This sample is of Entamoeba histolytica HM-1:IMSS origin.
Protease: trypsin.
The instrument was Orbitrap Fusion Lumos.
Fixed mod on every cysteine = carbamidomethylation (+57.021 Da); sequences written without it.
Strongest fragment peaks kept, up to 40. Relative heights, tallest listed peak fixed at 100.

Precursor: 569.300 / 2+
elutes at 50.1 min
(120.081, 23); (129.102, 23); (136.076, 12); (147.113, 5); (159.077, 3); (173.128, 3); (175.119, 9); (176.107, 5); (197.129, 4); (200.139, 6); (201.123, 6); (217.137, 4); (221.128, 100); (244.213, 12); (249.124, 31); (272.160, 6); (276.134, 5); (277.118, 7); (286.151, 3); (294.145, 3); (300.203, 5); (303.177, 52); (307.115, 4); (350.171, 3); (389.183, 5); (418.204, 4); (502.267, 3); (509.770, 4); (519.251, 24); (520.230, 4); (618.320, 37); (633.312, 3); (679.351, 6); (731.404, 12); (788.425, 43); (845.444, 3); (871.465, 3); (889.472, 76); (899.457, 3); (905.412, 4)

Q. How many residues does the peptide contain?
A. Residues: 10.

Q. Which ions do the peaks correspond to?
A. {"175.119": "y1 +R", "303.177": "y2 +Q", "418.204": "y3 +D", "519.251": "y4 +T", "618.320": "y5 +V", "731.404": "y6 +L", "788.425": "y7 +G", "889.472": "y8 +T", "249.124": "b2 +TF", "350.171": "b3 +T", "286.151": "y2-17", "871.465": "y8-18", "509.770": "y9-18(2+)", "389.183": "b4-18", "502.267": "b5-18", "221.128": "a2", "159.077": "int. TG", "173.128": "int. VT-28", "201.123": "int. VT", "272.160": "int. TGL", "120.081": "imm F"}

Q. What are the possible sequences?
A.
- TFTGLVTDQR | high

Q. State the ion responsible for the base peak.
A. Peak m/z 221.128 -> a2: the first 2 residues (TF), charge 1+, minus CO.

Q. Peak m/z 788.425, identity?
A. Peak m/z 788.425 -> y7: the last 7 residues (GLVTDQR), charge 1+.

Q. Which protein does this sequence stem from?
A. Uncharacterized protein (EHI_110000, C4M3L8), residues 174 to 183.

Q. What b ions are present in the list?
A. b2 and b3.